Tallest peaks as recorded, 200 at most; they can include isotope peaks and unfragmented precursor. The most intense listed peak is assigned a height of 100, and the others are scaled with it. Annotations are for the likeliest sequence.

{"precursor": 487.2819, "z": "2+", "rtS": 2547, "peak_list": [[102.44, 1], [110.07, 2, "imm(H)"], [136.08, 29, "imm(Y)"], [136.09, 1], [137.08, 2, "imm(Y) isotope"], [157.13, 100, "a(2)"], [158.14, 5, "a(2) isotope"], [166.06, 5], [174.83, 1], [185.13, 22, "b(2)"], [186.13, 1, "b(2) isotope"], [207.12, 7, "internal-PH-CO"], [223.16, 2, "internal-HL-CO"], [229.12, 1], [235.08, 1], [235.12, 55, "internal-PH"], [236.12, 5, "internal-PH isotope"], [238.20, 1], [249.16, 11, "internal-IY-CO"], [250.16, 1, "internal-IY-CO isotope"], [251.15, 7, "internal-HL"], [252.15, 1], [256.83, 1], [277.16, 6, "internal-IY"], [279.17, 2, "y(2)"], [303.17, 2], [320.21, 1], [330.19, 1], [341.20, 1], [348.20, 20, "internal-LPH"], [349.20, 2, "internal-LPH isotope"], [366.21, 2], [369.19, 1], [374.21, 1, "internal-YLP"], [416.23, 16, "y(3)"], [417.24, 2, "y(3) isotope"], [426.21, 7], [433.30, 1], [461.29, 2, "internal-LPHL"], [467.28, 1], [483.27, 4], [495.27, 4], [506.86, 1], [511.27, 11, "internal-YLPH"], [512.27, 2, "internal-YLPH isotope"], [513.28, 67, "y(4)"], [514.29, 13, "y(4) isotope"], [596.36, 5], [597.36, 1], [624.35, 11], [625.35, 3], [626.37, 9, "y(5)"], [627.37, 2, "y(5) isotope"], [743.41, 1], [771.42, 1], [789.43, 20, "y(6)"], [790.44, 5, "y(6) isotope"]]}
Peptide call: AIYLPHLF [almost certain, 99%]
Formula: C50H72N10O10; Calculated monoisotopic mass: 972.5433 Da; Precursor mass error: +6.1 ppm; Cleavages seen: 5 of 7; Measured neutral mass: 972.549 Da

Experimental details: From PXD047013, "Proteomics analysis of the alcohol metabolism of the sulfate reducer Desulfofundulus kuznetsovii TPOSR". Source species: Desulfofundulus sp. TPOSR. Conditions of this sample: strain: TPOSR (DSM 110707); genome: GCF_011393055.1; material: cells; treatment: lactate (20 mM) as electron donor; time: mid-exponential phase. Proteins were proteolysed with trypsin. MS/MS on Orbitrap Exploris 480, fragmentation by HCD.